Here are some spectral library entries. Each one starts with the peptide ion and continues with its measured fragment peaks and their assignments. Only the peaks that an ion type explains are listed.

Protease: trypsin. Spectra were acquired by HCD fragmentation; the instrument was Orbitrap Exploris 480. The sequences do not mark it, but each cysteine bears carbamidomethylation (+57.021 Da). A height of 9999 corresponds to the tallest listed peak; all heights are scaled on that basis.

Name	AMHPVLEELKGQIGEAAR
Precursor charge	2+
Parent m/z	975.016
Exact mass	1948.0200
mz	RelativeIntensity	Annotation
1609.892	9999	y(15)
1512.842	929	y(14)
1413.773	1822	y(13)
1300.686	2325	y(12)
1171.643	1639	y(11)
1148.610	1296	b(10)
1042.601	1445	y(10)
1020.519	1066	b(9)
966.499	1847	p-NH3²⁺
966.009	1014	p-H2O²⁺
929.516	1870	y(9)
907.435	1144	b(8)
873.978	5330	y(16)²⁺
864.973	2013	y(16)-H2O²⁺
805.448	8452	y(15)²⁺
801.421	3667	y(8)
778.391	1170	b(7)
649.349	1339	b(6)
616.347	706	y(6)
536.263	1433	b(5)
503.257	1004	y(5)
340.143	9331	b(3)
322.133	1584	b(3)-H2O
317.193	664	y(3)
175.119	831	y(1)
110.071	4538	immonium H
Assignment confidence: 99%

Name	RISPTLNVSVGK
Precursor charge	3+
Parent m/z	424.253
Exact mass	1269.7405
mz	RelativeIntensity	Annotation
782.456	1921	b(7)
668.408	2042	b(6)
603.345	4415	y(6)
555.326	6455	b(5)
537.315	3688	b(5)-H2O
390.234	4055	y(4)
357.224	3186	b(3)
303.202	4701	y(3)
204.134	9999	y(2)
187.107	5720	y(2)-NH3
186.123	2222	y(2)-H2O
147.112	3396	y(1)
129.102	5859	y(1)-H2O
Assignment confidence: 99%

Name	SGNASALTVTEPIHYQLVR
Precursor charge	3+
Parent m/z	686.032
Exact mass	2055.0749
mz	RelativeIntensity	Annotation
1255.678	4671	y(10)
1154.632	2128	y(9)
1025.588	9999	y(8)
863.980	3152	y(15)²⁺
820.463	2353	y(14)²⁺
815.449	2852	y(6)
784.943	3447	y(13)²⁺
728.401	5312	y(12)²⁺
678.386	3946	y(5)
677.877	2743	y(11)²⁺
628.343	2727	y(10)²⁺
513.298	3394	y(8)²⁺
470.197	1431	b(6)-H2O
330.139	2596	b(4)
259.103	5101	b(3)
201.123	1468	internal-TV
186.087	1775	internal-NA
175.119	2141	y(1)
173.128	1703	internal-TV-CO
145.061	1859	b(2)
136.075	7546	immonium Y
102.055	2814	immonium E
Assignment confidence: 99%